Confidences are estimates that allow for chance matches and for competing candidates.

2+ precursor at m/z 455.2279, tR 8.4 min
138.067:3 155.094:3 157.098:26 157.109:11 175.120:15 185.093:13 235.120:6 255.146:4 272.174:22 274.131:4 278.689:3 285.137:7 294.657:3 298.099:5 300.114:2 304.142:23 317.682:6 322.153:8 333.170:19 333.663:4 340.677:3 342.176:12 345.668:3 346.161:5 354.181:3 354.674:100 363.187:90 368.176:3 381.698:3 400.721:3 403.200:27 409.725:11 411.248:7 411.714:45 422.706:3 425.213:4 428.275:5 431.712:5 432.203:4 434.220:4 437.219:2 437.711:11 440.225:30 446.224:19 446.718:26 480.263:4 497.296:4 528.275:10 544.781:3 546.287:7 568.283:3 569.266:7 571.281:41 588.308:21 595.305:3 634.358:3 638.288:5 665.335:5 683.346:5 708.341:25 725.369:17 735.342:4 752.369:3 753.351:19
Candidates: {"SPHC(+57.02)RPR": "very strong"}
Molecular formula: C36H60N16O10S | Precursor mass error: +1.5 ppm | Bonds covered: 6 of 6
Labelled peaks:
* 354.674 = y5-NH3 2+
* 363.187 = y5 2+
* 411.714 = y6 2+
* 571.281 = y4-NH3
* 403.200 = y6-NH3 2+
* 157.098 = a2
* 446.718 = parent-NH3 2+
* 708.341 = y5-NH3
* 304.142 = b3-H2O
* 272.174 = y2
* 588.308 = y4
* 446.224 = parent-H2O 2+
* 725.369 = y5
* 175.120 = y1
* 185.093 = b2
* 157.109 = y1-H2O
* 322.153 = b3
* 411.248 = y3-NH3
* 235.120 = int PH
* 428.275 = y3
* 298.099 = int HC(+57.02)
* 638.288 = b5
* 735.342 = b6
* 255.146 = y2-NH3
* 294.657 = y4 2+
* 368.176 = b6 2+

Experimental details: Protease used: trypsin. Instrument = Orbitrap Exploris 480; fragmentation = HCD.